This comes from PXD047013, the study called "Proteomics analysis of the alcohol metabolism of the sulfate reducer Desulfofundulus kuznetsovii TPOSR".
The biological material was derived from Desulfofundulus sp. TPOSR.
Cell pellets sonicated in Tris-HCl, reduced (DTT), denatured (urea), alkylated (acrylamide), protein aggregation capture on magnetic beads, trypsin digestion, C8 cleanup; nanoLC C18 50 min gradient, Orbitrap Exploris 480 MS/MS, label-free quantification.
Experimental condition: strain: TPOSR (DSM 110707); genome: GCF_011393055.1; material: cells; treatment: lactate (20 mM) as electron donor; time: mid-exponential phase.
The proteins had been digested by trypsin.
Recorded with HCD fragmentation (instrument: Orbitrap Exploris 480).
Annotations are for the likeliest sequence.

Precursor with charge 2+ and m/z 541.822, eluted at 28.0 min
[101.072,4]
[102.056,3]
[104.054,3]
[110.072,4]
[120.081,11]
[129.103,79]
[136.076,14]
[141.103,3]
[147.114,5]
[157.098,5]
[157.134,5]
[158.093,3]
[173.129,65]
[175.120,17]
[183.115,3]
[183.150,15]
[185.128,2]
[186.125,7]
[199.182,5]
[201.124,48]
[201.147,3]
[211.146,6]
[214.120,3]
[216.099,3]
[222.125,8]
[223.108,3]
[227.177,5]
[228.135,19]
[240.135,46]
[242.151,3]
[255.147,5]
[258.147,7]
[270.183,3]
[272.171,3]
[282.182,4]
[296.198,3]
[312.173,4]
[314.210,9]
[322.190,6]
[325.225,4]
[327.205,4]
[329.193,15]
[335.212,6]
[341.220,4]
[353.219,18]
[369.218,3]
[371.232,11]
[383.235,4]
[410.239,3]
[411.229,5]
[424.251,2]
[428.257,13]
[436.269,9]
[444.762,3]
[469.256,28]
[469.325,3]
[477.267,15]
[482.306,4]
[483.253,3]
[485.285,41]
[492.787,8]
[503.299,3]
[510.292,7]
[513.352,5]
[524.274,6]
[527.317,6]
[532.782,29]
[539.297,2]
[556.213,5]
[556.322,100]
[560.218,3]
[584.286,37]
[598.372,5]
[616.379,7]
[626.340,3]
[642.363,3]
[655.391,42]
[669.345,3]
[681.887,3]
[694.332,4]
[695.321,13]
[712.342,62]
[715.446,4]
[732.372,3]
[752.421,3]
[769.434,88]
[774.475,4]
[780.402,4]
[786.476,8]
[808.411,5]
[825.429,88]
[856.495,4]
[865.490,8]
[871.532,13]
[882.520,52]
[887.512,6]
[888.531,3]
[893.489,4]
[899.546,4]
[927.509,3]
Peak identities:
175.120  y1
272.171  y2
329.193  y3
485.285  y5
556.322  y6
655.391  y7
769.434  y8
882.520  y9
201.124  b2
314.210  b3
527.317  b5
158.093  y1-NH3
255.147  y2-NH3
539.297  y6-NH3
865.490  y9-NH3
183.115  b2-H2O
296.198  b3-H2O
410.239  b4-H2O
411.229  b4-NH3
510.292  b5-NH3
173.129  a2
129.103  internal-GV-CO
157.098  internal-GV
186.125  internal-NV-CO
199.182  internal-LL-CO
214.120  internal-NV
227.177  internal-LL
228.135  internal-LN
327.205  internal-LNV
341.220  internal-LLN
Hits:
  SLLNVAGVGPR | near certain, 99%
Modified residues: none
Chemical formula: C47H83N15O14
Theoretical neutral mass: 1081.6244 Da
Cleavages seen: 8 of 10
Further peaks fit a co-eluting peptide: EKLQDFFR (2+), giving b2 258.147, y2 322.190, b3 371.232, y3 469.256, y4 584.286, y5 712.342, y6 825.429